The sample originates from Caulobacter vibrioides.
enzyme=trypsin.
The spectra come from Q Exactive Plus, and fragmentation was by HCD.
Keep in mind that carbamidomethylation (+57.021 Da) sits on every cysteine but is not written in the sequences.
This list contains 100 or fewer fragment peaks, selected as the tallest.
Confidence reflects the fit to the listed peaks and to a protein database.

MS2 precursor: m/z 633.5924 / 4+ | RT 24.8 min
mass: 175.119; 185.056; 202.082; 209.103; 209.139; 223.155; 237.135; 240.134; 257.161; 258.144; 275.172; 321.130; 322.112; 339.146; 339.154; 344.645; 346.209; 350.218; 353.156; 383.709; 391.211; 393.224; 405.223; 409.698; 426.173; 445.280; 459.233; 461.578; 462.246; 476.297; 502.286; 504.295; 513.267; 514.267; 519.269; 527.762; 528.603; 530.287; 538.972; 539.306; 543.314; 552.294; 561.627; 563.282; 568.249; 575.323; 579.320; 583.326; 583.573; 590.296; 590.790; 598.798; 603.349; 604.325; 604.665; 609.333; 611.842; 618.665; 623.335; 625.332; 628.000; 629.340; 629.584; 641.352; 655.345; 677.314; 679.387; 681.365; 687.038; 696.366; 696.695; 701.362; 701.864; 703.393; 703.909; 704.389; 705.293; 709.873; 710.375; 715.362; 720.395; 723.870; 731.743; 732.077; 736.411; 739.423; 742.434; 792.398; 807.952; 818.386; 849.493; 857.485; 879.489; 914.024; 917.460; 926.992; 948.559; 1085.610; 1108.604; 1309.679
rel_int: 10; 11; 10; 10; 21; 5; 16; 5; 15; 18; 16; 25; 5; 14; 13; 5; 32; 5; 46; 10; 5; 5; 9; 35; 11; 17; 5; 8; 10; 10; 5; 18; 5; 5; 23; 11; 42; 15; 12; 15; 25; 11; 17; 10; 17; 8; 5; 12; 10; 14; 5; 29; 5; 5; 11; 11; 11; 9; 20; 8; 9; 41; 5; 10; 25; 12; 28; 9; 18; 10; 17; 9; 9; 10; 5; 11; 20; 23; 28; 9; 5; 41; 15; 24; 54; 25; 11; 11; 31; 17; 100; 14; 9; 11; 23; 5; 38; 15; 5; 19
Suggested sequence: SNHSAAHLVHAALHHVLGPHVAQK
Confidence: 0.99
Formula: C112H175N39O29
Explained intensity: 71%
Species: Caulobacter vibrioides
Peaks accounted for:
y8+: 849.493
y7+: 736.411
b7++: 353.156
b15+++: 528.603
b14++: 723.870
prec-NH3++++: 629.340
y9+: 948.559
b8++: 409.698
y3+: 346.209
y15++: 807.952
b12++: 598.798
y6+: 679.387
b3-H2O+: 321.130
y14++: 739.423
y10++: 543.314
b13++: 655.345
y21+++ M+1: 732.077
b9+: 917.460
internal-VH-CO: 209.139
b13+: 1309.679
y2-NH3+: 258.144
b20+++ M+1: 696.695
b6+: 568.249
b8+: 818.386
y4+: 445.280
b16+++: 561.627
internal-VH: 237.135
y2+: 275.172
y15+++ M+1: 539.306
y10+: 1085.610
y21+++: 731.743
y2-H2O+: 257.161
y16++: 857.485
b3+: 339.146
y22++++: 583.326
y15+++: 538.972
y11++: 611.842
b10++: 527.762
b15++: 792.398
y17++: 914.024
b2-NH3+: 185.056
b4+: 426.173
internal-AH: 209.103
b20+++: 696.366
b11++: 563.282
y22++++ M+1: 583.573
b2+: 202.082
internal-LGPH: 405.223
b14-NH3++: 715.362
b9++: 459.233
b3-NH3+: 322.112
b7-NH3++: 344.645
y13++: 703.909
internal-GPHV: 391.211
internal-AAHL: 393.224
internal-HLV: 350.218
b18++: 926.992